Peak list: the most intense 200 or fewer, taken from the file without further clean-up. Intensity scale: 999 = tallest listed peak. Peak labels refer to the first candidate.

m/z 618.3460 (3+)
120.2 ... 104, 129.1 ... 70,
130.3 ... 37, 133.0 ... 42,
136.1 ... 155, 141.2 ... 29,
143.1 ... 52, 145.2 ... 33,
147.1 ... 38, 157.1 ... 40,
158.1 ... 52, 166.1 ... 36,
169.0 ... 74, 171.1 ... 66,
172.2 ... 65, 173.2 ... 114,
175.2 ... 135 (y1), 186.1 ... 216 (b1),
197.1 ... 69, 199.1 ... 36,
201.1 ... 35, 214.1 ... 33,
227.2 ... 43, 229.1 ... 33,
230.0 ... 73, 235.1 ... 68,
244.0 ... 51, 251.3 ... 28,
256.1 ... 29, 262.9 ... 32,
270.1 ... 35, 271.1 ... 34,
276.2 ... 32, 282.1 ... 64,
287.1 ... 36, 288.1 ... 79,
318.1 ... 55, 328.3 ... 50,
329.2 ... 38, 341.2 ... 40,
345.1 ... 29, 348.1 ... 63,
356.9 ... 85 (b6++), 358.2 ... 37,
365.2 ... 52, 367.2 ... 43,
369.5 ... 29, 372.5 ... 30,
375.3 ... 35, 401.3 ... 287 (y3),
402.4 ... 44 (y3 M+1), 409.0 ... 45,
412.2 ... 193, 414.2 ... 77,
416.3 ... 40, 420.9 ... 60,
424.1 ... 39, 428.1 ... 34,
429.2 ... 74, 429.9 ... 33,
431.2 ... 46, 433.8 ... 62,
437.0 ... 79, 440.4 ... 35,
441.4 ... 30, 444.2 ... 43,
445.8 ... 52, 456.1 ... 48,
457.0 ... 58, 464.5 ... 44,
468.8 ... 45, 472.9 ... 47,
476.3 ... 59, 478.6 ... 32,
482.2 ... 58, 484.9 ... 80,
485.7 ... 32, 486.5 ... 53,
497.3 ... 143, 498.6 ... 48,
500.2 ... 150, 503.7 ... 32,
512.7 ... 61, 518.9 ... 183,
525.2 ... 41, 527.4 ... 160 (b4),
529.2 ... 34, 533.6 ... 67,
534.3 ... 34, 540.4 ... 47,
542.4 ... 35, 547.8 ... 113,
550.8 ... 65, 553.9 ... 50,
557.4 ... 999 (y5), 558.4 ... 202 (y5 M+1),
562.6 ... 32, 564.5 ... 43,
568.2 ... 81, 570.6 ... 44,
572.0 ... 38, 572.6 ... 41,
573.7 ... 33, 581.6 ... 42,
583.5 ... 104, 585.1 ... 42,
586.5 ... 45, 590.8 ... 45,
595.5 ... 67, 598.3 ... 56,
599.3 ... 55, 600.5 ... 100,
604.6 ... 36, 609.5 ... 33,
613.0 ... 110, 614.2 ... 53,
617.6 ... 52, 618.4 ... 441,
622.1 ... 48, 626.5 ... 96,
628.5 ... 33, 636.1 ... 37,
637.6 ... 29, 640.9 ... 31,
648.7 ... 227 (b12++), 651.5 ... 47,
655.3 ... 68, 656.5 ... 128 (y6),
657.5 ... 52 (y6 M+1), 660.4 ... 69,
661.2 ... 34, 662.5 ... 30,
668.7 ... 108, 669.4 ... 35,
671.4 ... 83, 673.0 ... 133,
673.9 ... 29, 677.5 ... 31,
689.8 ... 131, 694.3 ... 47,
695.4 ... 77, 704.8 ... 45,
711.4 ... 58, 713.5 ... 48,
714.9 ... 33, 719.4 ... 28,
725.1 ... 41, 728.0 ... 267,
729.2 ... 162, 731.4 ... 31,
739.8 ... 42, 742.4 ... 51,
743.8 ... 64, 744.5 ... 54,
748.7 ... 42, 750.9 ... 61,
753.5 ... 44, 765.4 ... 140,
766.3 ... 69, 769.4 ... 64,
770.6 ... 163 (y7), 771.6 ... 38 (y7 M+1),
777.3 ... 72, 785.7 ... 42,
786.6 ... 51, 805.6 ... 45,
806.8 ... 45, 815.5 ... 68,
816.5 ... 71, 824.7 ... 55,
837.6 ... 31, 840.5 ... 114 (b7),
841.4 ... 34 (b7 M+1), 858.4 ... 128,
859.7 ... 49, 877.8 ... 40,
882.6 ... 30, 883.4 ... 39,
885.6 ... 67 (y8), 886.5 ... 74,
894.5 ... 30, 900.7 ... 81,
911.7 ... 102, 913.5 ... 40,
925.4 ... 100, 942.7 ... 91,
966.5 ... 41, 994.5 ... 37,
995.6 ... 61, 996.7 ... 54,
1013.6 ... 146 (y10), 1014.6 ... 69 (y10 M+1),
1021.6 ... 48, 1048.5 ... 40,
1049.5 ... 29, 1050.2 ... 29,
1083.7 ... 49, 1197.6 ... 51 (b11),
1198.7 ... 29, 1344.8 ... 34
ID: (+57.02)-KLLDQGQAGDNVGVLLR [90%]
Formula: C79H137N25O26
Calculated mass: 1852.0167 Da
Precursor mass error: -0.3 ppm
Intensity explained: 23%
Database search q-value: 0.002
Order taken from the database: L2-D4, Q5-G6, A8-G9, G13-V14

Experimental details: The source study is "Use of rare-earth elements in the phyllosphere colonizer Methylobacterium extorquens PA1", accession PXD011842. Species sampled: Methylorubrum extorquens PA1. Conditions of this sample: strain: PA1; material: bacterial cells. Digested with trypsin. These are HCD spectra acquired on Orbitrap Fusion. Fragment masses are of low resolution, good to about 0.5 m/z.